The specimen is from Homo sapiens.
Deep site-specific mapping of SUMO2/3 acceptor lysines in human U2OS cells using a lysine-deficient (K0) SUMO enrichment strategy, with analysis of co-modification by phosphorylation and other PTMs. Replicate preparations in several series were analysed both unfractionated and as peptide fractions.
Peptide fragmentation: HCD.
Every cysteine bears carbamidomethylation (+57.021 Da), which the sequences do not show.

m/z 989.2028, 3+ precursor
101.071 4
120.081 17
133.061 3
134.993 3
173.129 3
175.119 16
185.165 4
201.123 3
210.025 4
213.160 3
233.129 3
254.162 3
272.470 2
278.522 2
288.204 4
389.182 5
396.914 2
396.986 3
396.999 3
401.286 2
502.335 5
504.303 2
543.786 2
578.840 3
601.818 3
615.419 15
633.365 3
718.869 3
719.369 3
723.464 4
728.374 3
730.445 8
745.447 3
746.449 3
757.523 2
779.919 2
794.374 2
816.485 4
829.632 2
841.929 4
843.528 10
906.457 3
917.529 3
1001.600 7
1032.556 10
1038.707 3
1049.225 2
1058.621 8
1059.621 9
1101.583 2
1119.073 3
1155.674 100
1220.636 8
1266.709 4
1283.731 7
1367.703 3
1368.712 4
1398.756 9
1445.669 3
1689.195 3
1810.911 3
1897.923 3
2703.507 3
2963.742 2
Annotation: {"175.12": "y1 +R", "288.20": "y2 +I", "401.29": "y3 +L", "502.34": "y4 +T", "615.42": "y5 +L", "730.45": "y6 +D", "843.53": "y7 +L", "1001.60": "y9 +GT", "1058.62": "y10 +G", "1155.67": "y11 +P", "1283.73": "y12 +Q", "1398.76": "y13 +D", "254.16": "b2 +RP", "504.30": "b4 +LH", "745.45": "b6 +QL", "816.49": "b7 +A", "917.53": "b8 +T", "1032.56": "b9 +D", "1220.64": "b11 +ST", "1367.70": "b12 +F", "841.93": "b15^2 +SLD", "1810.91": "b16 +Q", "1266.71": "y12-NH3", "633.37": "y12-H2O^2", "1101.58": "b10-H2O", "601.82": "b11-H2O^2", "718.87": "b13-H2O^2", "173.13": "internal-SL-CO", "201.12": "internal-SL", "101.07": "immonium Q", "120.08": "immonium F", "719.37": "b13-H2O^2+i", "1059.62": "y10+i", "1368.71": "b12+i"}
Match: RPLHQLATDSTFSLDQPGGTLDLTLIR
Reliability: high
Next best: none in contention
Modified residues: none
Theoretical neutral mass: 2964.5669 Da
Precursor mass error: +6.6 ppm
Explained intensity: 78%
Bond coverage: 20 of 26
Protein match: Transcription intermediary factor 1-beta (TRIM28, Q13263)
Position in protein: 718-744
Protein's organism: Homo sapiens
Measured neutral mass: 2964.587 Da
Order not shown by the fragments: R1-P2, L3-H4, Q5-L6, S10-T11, S13-L14, G19-T20